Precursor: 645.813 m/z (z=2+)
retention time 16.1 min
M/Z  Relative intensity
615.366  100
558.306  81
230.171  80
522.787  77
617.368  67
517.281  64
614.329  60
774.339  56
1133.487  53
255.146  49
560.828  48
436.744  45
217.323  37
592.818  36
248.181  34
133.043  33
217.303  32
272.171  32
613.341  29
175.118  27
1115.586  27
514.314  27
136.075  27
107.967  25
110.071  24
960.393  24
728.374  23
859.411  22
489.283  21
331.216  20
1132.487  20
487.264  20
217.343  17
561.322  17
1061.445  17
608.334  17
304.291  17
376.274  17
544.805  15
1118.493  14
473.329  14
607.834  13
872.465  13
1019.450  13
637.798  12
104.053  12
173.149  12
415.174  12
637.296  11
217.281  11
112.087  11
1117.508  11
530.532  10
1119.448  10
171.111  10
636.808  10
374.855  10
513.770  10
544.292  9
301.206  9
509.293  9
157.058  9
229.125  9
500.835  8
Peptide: [TMT6plex]-TGEPNMC[Carbamidomethyl]PR
ID confidence: 0.99
Formula: C49[13C]4H88N15[15N]O17S2
Theoretical neutral mass: 1289.6059 Da
Matched intensity: 35%
Bond coverage: 7 of 8
Peptide ends: one end was not made by the enzyme
Residues the ladder does not order: G2-E3
Explained peaks: 175.12 y1; 272.17 y2; 774.34 y6; 960.39 y8; 331.22 b1; 517.28 b3; 614.33 b4; 728.37 b5; 859.41 b6; 1019.45 b7; 255.15 y2-NH3; 415.17 y3-NH3; 489.28 a3; 636.81 p-H2O++; 637.30 p-NH3++; 104.05 imm. M; 112.09 imm. R-NH3; 133.04 imm. C(cam); 230.17 tag ion; 637.80 p-NH3++ isotope

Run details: Sampled organism(s): Rattus norvegicus. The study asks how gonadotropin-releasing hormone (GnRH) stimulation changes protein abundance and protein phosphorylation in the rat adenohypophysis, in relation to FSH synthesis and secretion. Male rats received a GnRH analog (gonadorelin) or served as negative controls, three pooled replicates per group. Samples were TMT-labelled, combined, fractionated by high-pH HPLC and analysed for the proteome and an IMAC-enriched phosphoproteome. Experimental condition: material: adenohypophysis; multiplexed conditions: negative control and GnRH (gonadorelin) treated. Digestion was done with trypsin. Instrument used: Q Exactive HF. Fragmentation used: HCD.